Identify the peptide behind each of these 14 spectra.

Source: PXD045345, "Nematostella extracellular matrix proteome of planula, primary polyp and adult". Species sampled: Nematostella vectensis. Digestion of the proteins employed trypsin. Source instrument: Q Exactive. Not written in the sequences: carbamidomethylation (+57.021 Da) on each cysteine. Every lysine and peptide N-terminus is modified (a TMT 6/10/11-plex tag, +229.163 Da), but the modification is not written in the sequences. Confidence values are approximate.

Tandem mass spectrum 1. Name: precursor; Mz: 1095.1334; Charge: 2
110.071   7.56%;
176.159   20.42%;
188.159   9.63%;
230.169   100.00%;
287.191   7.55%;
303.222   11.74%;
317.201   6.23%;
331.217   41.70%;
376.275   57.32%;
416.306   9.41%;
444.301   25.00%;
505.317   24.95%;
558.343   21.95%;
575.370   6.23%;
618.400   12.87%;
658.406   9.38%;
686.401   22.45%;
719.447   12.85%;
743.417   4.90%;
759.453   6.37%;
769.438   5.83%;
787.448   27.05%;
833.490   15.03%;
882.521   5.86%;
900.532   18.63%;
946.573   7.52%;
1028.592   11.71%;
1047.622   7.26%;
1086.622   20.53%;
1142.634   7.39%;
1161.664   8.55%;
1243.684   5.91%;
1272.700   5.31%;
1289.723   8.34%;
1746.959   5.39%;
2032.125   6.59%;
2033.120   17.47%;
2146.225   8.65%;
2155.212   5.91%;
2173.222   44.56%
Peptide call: TINQTIQNTLNTLEK [confident, 99%]
Elemental formula: C89[13C]8H167N23[15N]2O31
Mass error: +2.4 ppm
Species: Nematostella vectensis
Stretches of unproven order: none
Fragment ions: 230.169 tag ion, 303.222 a1, 331.217 b1, 376.275 y1, 416.306 a2, 444.301 b2, 505.317 y2, 558.343 b3, 618.400 y3, 658.406 a4, 686.401 b4, 719.447 y4, 759.453 a5, 769.438 b5-H2O, 787.448 b5, 833.490 y5, 882.521 b6-H2O, 900.532 b6, 946.573 y6, 1028.592 b7, 1047.622 y7, 1086.622 prec-NH3++, 1142.634 b8, 1161.664 y8, 1243.684 b9, 1272.700 y9-NH3, 1289.723 y9

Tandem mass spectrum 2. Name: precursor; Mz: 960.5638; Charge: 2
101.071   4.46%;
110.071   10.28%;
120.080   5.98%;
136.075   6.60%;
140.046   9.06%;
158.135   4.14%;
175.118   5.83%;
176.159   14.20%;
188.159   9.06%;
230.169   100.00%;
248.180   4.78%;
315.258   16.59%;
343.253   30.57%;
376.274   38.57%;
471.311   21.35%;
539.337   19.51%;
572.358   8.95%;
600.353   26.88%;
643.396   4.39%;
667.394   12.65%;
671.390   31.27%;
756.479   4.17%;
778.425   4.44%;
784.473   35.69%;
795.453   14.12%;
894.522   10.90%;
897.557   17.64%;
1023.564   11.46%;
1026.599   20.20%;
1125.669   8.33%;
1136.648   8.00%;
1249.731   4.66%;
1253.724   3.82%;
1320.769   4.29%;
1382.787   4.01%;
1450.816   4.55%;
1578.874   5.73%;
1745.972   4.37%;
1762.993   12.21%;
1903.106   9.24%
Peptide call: LQEALIEVQQYK [confident, 99%]
Elemental formula: C82[13C]8H148N18[15N]2O25
Mass error: -0.2 ppm
Species: Nematostella vectensis
Stretches of unproven order: none
Fragment ions: 101.071 imm. Q, 136.075 imm. Y, 230.169 tag ion, 315.258 a1, 343.253 b1, 376.274 y1, 471.311 b2, 539.337 y2, 572.358 a3, 600.353 b3, 643.396 a4, 667.394 y3, 671.390 b4, 756.479 a5, 778.425 y4-NH3, 784.473 b5, 795.453 y4, 894.522 y5, 897.557 b6, 1023.564 y6, 1026.599 b7, 1125.669 b8, 1136.648 y7, 1249.731 y8, 1253.724 b9, 1320.769 y9

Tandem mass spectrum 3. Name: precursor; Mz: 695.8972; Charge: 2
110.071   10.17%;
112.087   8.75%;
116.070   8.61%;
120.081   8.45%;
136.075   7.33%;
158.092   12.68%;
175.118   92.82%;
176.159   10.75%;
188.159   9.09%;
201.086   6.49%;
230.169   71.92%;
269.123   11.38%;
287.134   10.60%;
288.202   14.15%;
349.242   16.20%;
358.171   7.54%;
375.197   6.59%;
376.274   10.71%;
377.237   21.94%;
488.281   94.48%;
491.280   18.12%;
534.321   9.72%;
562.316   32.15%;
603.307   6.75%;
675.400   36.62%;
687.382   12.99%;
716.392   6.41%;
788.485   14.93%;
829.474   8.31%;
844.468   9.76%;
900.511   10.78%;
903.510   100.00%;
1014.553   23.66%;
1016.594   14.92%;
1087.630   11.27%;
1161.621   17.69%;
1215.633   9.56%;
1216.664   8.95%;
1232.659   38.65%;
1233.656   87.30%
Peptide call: FNALLDLAER [confident, 99%]
Elemental formula: C60[13C]4H104N15[15N]O18
Mass error: -1.5 ppm
Species: Nematostella vectensis
Stretches of unproven order: none
Fragment ions: 112.087 imm. R-NH3, 120.081 imm. F, 158.092 y1-NH3, 175.118 y1, 201.086 int. AE, 230.169 tag ion, 287.134 y2-NH3, 349.242 a1, 358.171 y3-NH3, 375.197 y3, 377.237 b1, 488.281 y4, 491.280 b2, 534.321 a3, 562.316 b3, 603.307 y5, 675.400 b4, 687.382 prec-NH3++, 716.392 y6, 788.485 b5, 829.474 y7, 900.511 y8, 903.510 b6, 1014.553 y9, 1016.594 b7, 1087.630 b8, 1216.664 b9

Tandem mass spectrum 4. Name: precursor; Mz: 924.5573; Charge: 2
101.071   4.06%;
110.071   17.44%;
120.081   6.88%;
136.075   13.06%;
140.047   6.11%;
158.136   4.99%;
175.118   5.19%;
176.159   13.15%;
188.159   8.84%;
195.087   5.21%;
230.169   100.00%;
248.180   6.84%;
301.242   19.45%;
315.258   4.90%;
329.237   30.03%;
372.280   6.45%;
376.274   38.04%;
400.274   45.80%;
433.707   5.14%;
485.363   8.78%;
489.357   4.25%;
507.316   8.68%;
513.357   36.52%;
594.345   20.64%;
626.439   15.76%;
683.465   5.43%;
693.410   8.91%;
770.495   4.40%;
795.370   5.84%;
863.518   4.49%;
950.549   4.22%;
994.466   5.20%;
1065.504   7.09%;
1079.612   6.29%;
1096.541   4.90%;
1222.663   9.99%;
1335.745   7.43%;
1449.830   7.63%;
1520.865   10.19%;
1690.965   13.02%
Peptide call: VAIIGSGASGLVSMK [confident, 99%]
Elemental formula: C76[13C]8H148N18[15N]2O23S
Mass error: +2.4 ppm
Species: Nematostella vectensis
Stretches of unproven order: G7-A8, G10-L11
Fragment ions: 230.169 tag ion, 301.242 a1, 329.237 b1, 372.280 a2, 376.274 y1, 400.274 b2, 485.363 a3, 507.316 y2, 513.357 b3, 594.345 y3, 626.439 b4, 683.465 b5, 693.410 y4, 770.495 b6, 863.518 y6, 950.549 y7, 1222.663 y11, 1335.745 y12

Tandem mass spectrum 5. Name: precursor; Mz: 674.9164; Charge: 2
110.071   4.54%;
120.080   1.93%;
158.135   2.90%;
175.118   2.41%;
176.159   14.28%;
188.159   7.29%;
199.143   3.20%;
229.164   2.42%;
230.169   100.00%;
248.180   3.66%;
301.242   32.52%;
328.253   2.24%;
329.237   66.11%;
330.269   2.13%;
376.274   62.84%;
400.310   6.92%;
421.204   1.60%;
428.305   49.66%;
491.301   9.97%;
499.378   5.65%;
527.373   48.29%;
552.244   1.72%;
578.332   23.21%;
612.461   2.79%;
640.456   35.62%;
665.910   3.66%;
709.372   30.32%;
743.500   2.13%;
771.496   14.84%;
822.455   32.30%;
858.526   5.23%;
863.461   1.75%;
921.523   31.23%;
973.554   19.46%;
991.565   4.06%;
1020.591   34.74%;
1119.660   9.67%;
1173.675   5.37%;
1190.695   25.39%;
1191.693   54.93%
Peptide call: VVVLMSDK [confident, 99%]
Elemental formula: C55[13C]8H111N11[15N]2O16S
Mass error: -1.4 ppm
Species: Nematostella vectensis
Stretches of unproven order: none
Fragment ions: 199.143 int. VV, 230.169 tag ion, 301.242 a1, 329.237 b1, 376.274 y1, 400.310 a2, 428.305 b2, 491.301 y2, 499.378 a3, 527.373 b3, 578.332 y3, 612.461 a4, 640.456 b4, 665.910 prec-H2O++, 709.372 y4, 743.500 a5, 771.496 b5, 822.455 y5, 858.526 b6, 921.523 y6, 973.554 b7, 1020.591 y7

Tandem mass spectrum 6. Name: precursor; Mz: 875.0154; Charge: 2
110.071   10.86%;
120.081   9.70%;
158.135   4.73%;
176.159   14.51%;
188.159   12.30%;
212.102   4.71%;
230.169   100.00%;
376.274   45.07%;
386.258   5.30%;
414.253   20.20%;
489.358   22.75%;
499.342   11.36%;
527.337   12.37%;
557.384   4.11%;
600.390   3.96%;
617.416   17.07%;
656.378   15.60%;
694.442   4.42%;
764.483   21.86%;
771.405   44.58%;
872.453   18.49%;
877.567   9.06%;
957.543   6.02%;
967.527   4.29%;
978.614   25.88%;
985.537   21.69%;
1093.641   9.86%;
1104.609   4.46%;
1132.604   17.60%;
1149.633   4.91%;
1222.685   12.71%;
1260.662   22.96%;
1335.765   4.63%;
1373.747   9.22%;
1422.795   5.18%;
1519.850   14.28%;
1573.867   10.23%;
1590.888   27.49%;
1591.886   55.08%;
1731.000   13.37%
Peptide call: PSIEDTLFQLK [confident, 99%]
Elemental formula: C75[13C]8H135N15[15N]2O23
Mass error: +2.1 ppm
Species: Nematostella vectensis
Stretches of unproven order: none
Fragment ions: 120.081 imm. F, 230.169 tag ion, 376.274 y1, 386.258 a2, 414.253 b2, 489.358 y2, 499.342 a3, 527.337 b3, 600.390 y3-NH3, 617.416 y3, 656.378 b4, 764.483 y4, 771.405 b5, 872.453 b6, 877.567 y5, 957.543 a7, 967.527 b7-H2O, 978.614 y6, 985.537 b7, 1093.641 y7, 1104.609 a8, 1132.604 b8, 1222.685 y8, 1260.662 b9, 1335.765 y9, 1373.747 b10, 1422.795 y10

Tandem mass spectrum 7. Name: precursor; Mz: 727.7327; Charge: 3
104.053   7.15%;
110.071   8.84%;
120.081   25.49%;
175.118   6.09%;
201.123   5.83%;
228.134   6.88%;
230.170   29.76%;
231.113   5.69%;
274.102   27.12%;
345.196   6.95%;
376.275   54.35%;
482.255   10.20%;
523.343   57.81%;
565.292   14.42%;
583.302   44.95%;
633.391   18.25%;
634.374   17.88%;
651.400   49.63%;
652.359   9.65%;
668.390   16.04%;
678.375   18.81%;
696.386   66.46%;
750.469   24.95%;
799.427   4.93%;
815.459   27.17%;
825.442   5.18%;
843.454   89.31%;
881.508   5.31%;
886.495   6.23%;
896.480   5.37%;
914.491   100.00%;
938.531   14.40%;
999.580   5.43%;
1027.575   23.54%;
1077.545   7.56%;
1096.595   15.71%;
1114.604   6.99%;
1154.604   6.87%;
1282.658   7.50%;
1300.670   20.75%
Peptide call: DHTLFALSEGMVQFK [confident, 99%]
Elemental formula: C94[13C]8H159N21[15N]2O27S
Mass error: +2.6 ppm
Species: Nematostella vectensis
Stretches of unproven order: none
Fragment ions: 104.053 imm. M, 110.071 imm. H, 120.081 imm. F, 201.123 int. LS, 228.134 int. VQ, 230.170 tag ion, 274.102 int. SEG, 345.196 b1, 376.275 y1, 482.255 b2, 523.343 y2, 565.292 b3-H2O, 583.302 b3, 633.391 y3-H2O, 634.374 y3-NH3, 651.400 y3, 668.390 a4, 678.375 b4-H2O, 696.386 b4, 750.469 y4, 815.459 a5, 825.442 b5-H2O, 843.454 b5, 881.508 y5, 886.495 a6, 896.480 b6-H2O, 914.491 b6, 938.531 y6, 999.580 a7, 1027.575 b7, 1096.595 b8-H2O, 1114.604 b8, 1154.604 y8, 1282.658 b10-H2O, 1300.670 b10

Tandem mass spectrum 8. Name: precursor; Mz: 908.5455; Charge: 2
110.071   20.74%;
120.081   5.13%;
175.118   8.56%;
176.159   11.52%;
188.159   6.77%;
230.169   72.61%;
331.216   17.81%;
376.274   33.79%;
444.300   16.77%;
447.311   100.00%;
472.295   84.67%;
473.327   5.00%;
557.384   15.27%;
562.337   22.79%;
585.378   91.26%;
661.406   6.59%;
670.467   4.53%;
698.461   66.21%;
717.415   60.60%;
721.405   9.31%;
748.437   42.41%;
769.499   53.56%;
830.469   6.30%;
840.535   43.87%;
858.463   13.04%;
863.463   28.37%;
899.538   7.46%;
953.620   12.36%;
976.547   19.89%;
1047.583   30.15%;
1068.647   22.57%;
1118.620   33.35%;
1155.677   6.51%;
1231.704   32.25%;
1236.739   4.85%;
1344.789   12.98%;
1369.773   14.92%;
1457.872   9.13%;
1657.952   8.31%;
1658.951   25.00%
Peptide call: ELILAAIDSVDAK [confident, 99%]
Elemental formula: C76[13C]8H144N16[15N]2O25
Mass error: +0.3 ppm
Species: Nematostella vectensis
Stretches of unproven order: none
Fragment ions: 230.169 tag ion, 331.216 a1, 376.274 y1, 444.300 a2, 447.311 y2, 472.295 b2, 557.384 a3, 562.337 y3, 585.378 b3, 661.406 y4, 670.467 a4, 698.461 b4, 748.437 y5, 769.499 b5, 840.535 b6, 863.463 y6, 899.538 prec-H2O++, 953.620 b7, 976.547 y7, 1047.583 y8, 1068.647 b8, 1118.620 y9, 1155.677 b9, 1231.704 y10, 1236.739 b10-H2O, 1344.789 y11, 1369.773 b11, 1457.872 y12

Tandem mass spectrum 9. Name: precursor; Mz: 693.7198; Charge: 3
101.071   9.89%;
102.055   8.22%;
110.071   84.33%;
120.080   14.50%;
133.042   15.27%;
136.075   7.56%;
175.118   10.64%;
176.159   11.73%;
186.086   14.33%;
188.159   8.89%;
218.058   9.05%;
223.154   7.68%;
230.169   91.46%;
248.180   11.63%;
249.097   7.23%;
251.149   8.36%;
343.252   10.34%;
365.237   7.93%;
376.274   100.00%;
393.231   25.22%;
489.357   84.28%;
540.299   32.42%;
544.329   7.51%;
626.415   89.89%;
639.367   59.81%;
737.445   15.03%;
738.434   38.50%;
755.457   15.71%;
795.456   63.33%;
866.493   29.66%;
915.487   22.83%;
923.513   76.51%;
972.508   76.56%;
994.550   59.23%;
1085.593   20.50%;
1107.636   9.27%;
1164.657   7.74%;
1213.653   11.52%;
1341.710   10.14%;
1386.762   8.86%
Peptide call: YFVVGAGAIGCEHLK [confident, 99%]
Elemental formula: C90[13C]8H153N21[15N]2O24S
Mass error: -0.6 ppm
Stretches of unproven order: none
Fragment ions: 102.055 imm. E, 110.071 imm. H, 120.080 imm. F, 133.042 imm. C(cam), 136.075 imm. Y, 186.086 int. GAG, 218.058 int. GC, 223.154 int. HL-CO, 230.169 tag ion, 251.149 int. HL, 365.237 a1, 376.274 y1, 393.231 b1, 489.357 y2, 540.299 b2, 626.415 y3, 639.367 b3, 737.445 y4-H2O, 738.434 b4, 755.457 y4, 795.456 b5, 866.493 b6, 915.487 y5, 923.513 b7, 972.508 y6, 994.550 b8, 1085.593 y7, 1107.636 b9, 1164.657 b10, 1213.653 y9, 1341.710 y11

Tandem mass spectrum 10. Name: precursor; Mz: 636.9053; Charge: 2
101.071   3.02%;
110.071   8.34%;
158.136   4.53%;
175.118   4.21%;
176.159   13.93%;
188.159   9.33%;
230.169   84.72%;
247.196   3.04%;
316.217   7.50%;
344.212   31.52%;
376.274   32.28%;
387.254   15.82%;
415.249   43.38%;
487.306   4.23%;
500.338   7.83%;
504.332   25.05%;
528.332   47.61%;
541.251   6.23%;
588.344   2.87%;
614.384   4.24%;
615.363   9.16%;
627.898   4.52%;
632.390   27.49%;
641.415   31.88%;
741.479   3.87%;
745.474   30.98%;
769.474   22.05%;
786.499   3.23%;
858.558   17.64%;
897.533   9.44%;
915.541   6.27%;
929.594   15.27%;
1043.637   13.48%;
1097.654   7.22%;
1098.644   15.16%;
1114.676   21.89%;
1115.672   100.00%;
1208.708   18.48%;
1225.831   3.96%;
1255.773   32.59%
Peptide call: NALLQQK [confident, 99%]
Elemental formula: C51[13C]8H103N13[15N]2O15
Mass error: -0.5 ppm
Species: Nematostella vectensis
Stretches of unproven order: none
Fragment ions: 101.071 imm. Q, 230.169 tag ion, 316.217 a1, 344.212 b1, 376.274 y1, 387.254 a2, 415.249 b2, 487.306 y2-NH3, 500.338 a3, 504.332 y2, 528.332 b3, 614.384 y3-H2O, 615.363 y3-NH3, 627.898 prec-H2O++, 632.390 y3, 641.415 b4, 741.479 a5, 745.474 y4, 769.474 b5, 858.558 y5, 897.533 b6, 929.594 y6

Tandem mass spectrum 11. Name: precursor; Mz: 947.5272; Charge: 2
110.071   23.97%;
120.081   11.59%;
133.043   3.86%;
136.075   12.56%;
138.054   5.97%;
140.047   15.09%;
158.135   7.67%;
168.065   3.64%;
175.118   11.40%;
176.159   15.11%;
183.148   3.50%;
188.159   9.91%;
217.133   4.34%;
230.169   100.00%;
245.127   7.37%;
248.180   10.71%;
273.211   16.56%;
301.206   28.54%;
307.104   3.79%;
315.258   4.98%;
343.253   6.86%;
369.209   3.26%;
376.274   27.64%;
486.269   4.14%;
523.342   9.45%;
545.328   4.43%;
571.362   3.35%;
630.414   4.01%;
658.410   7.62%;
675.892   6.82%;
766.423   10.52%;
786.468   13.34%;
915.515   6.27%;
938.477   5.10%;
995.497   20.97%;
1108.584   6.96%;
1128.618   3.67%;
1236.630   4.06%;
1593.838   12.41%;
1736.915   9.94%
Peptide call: APFLQIGGDNEFK [confident, 99%]
Elemental formula: C82[13C]8H138N18[15N]2O24
Mass error: -0.2 ppm
Species: Nematostella vectensis
Stretches of unproven order: P2-F3, G8-D9, N10-E11
Fragment ions: 120.081 imm. F, 230.169 tag ion, 273.211 a1, 301.206 b1, 376.274 y1, 486.269 int. PFLQ, 523.342 y2, 545.328 b3, 630.414 a4, 658.410 b4, 766.423 y4, 786.468 b5, 938.477 y6, 995.497 y7, 1108.584 y8, 1128.618 b9, 1236.630 y9, 1593.838 y12

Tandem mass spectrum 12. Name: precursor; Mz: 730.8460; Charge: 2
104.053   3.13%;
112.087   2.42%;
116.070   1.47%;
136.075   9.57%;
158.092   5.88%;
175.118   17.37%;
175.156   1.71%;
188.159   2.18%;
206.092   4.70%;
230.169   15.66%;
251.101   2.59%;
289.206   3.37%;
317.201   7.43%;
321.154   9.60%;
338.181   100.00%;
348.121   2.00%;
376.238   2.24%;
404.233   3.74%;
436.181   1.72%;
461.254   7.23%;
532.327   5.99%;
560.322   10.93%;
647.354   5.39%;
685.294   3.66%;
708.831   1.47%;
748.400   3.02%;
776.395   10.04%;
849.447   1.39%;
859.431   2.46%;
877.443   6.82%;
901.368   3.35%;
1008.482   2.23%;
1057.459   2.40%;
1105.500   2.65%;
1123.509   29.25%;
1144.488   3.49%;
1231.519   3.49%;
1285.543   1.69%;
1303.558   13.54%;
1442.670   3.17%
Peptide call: SSGVSETMDYR [confident, 99%]
Elemental formula: C57[13C]4H98N15[15N]O23S
Mass error: -2.8 ppm
Species: Nematostella vectensis
Stretches of unproven order: none
Fragment ions: 104.053 imm. M, 112.087 imm. R-NH3, 136.075 imm. Y, 158.092 y1-NH3, 175.118 y1, 230.169 tag ion, 289.206 a1, 317.201 b1, 321.154 y2-NH3, 338.181 y2, 348.121 int. TMD, 376.238 a2, 404.233 b2, 436.181 y3-NH3, 461.254 b3, 532.327 a4, 560.322 b4, 647.354 b5, 685.294 y5, 748.400 a6, 776.395 b6, 849.447 a7, 859.431 b7-H2O, 877.443 b7, 901.368 y7, 1008.482 b8, 1057.459 y9, 1105.500 b9-H2O, 1123.509 b9, 1144.488 y10

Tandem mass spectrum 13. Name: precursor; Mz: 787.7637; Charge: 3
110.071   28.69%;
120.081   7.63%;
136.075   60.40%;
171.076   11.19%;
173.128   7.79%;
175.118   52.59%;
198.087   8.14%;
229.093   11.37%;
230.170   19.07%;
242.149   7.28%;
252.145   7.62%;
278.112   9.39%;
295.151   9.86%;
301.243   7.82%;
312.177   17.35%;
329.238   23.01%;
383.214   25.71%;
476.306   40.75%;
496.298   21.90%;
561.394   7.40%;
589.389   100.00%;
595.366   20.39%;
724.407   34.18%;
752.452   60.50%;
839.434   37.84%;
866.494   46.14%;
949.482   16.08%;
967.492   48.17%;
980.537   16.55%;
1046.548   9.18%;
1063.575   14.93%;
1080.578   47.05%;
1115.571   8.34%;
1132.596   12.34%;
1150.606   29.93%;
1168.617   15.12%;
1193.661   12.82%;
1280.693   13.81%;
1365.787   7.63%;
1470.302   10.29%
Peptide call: VFLYNNTSIIQDEVLAHR [confident, 99%]
Elemental formula: C104[13C]4H170N27[15N]O31
Mass error: +0.1 ppm
Species: Nematostella vectensis
Stretches of unproven order: none
Fragment ions: 110.071 imm. H, 120.081 imm. F, 136.075 imm. Y, 175.118 y1, 229.093 int. NN, 230.170 tag ion, 242.149 int. IQ, 278.112 int. YN, 295.151 y2-NH3, 301.243 a1, 312.177 y2, 329.238 b1, 383.214 y3, 476.306 b2, 496.298 y4, 561.394 a3, 589.389 b3, 595.366 y5, 724.407 y6, 752.452 b4, 839.434 y7, 866.494 b5, 949.482 y8-H2O, 967.492 y8, 980.537 b6, 1063.575 b7-H2O, 1080.578 y9, 1150.606 b8-H2O, 1168.617 b8, 1193.661 y10, 1280.693 y11

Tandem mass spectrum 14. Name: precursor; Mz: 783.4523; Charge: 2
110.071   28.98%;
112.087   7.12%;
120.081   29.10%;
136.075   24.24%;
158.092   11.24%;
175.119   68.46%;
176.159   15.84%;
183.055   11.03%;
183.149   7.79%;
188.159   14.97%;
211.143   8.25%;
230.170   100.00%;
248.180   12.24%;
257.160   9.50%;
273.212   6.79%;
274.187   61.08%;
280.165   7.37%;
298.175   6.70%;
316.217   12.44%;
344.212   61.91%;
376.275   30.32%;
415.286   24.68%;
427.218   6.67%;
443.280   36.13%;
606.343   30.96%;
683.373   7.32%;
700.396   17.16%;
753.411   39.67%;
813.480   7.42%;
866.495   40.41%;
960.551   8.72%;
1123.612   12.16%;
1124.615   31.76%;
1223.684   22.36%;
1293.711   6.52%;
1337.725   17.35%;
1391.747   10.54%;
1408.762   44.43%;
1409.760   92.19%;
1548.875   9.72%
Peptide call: NVYFLPLSEVR [confident, 99%]
Elemental formula: C71[13C]4H117N16[15N]O19
Mass error: +5.4 ppm
Species: Nematostella vectensis
Stretches of unproven order: P6-E9
Fragment ions: 112.087 imm. R-NH3, 120.081 imm. F, 136.075 imm. Y, 158.092 y1-NH3, 175.119 y1, 183.149 int. LP-CO, 211.143 int. LP, 230.170 tag ion, 257.160 y2-NH3, 274.187 y2, 280.165 int. PLS-H2O, 298.175 int. PLS, 316.217 a1, 344.212 b1, 415.286 a2, 427.218 int. PLSE, 443.280 b2, 606.343 b3, 683.373 y6-NH3, 700.396 y6, 753.411 b4, 813.480 y7, 866.495 b5, 960.551 y8, 1123.612 y9